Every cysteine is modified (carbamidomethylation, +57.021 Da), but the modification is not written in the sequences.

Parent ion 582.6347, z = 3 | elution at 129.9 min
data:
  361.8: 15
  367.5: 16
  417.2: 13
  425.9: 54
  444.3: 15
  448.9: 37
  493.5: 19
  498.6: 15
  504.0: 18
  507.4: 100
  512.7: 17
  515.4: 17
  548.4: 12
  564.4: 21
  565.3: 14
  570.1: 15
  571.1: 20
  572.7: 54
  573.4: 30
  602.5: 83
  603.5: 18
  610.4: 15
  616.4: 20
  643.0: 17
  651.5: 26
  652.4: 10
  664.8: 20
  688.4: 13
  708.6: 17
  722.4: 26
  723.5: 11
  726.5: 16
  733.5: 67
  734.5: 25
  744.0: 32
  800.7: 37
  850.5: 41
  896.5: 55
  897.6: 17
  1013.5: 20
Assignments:
- 444.3: y(4)
- 515.4: y(5)
- 602.5: y(6)
- 733.5: y(7)
- 367.5: y(7)²⁺
- 896.5: y(8)
- 448.9: y(8)²⁺
- 512.7: y(9)²⁺
- 548.4: y(10)²⁺
- 722.4: b(7)
- 361.8: b(7)²⁺
- 850.5: b(8)
- 425.9: b(8)²⁺
- 1013.5: b(9)
- 507.4: b(9)²⁺
- 572.7: b(10)²⁺
- 616.4: b(11)²⁺
- 708.6: b(13)²⁺
- 744.0: b(14)²⁺
- 800.7: b(15)²⁺
- 504.0: y(9)-H2O²⁺
- 643.0: b(12)-H2O²⁺
- 603.5: y(6) iso1
- 723.5: b(7) iso1
- 734.5: y(7) iso1
- 897.6: y(8) iso1
Ranked matches:
* DDHVALAQYMSALALK (confidence 0.99)
Modifications: none
Molecular formula: C77H124N20O24S
Theoretical neutral mass: 1744.8818 Da
Error: +0.3 ppm
Matched intensity: 77%
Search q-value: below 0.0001
Precursor neutral mass: 1744.882 Da

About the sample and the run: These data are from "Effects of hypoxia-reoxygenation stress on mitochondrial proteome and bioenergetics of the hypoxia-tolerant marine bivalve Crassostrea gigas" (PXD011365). The sample is from Magallana gigas. Proteolysis was carried out with trypsin. MS2 fragmentation method: CID. MS2 resolution: low (0.5 m/z tolerance).